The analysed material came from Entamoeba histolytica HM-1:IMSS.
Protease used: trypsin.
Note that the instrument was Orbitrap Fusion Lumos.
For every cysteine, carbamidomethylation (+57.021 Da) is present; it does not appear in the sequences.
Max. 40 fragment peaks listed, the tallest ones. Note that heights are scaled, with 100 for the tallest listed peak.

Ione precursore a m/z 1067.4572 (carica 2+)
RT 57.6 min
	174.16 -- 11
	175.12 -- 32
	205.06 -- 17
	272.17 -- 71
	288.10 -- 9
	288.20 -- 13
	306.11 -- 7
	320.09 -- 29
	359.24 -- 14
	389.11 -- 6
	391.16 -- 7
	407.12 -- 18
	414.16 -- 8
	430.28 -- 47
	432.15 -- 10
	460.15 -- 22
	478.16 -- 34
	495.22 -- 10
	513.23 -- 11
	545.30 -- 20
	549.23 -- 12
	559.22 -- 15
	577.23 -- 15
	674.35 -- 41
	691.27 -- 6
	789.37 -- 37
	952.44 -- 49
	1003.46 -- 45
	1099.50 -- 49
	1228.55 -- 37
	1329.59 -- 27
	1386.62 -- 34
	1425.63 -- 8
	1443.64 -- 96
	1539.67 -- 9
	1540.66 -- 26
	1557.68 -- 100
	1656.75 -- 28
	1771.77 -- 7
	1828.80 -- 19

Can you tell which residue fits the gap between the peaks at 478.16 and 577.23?
Subtraction gives 99.07, which matches the residue mass of valine (V) (99.07).

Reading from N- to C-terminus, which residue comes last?
Residue: arginine (R).

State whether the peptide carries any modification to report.
Yes, modified as follows: oxidation on M3.

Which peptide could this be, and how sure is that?
ASM(+15.99)GDVNGGTEFYDEDAALR
Match confidence: 99%

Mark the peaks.
y1 (175.12), int M(+15.99)G (205.06), b3-18 (288.10), y2 (288.20), b3 (306.11), int M(+15.99)GD (320.09), y3 (359.24), int SM(+15.99)GD (407.12), b5-64 (414.16), y4 (430.28), b5-18 (460.15), b5 (478.16), b6-64 (513.23), y5 (545.30), a6 (549.23), b6-18 (559.22), b6 (577.23), y6 (674.35), b7 (691.27), y7 (789.37), y8 (952.44), y9 (1099.50), y10 (1228.55), y11 (1329.59), y12 (1386.62), y13-18 (1425.63), y13 (1443.64), y14-18 (1539.67), y14-17 (1540.66), y14 (1557.68), y15 (1656.75), y16 (1771.77), y17 (1828.80)

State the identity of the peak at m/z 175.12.
The peak at m/z 175.12 is assigned to y1, which represents the last residue (R), charge 1+.

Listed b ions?
b3, b5, b6 and b7.

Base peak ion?
Ion y14 is the peak at m/z 1557.68: the last 14 residues (NGGTEFYDEDAALR), charge 1+.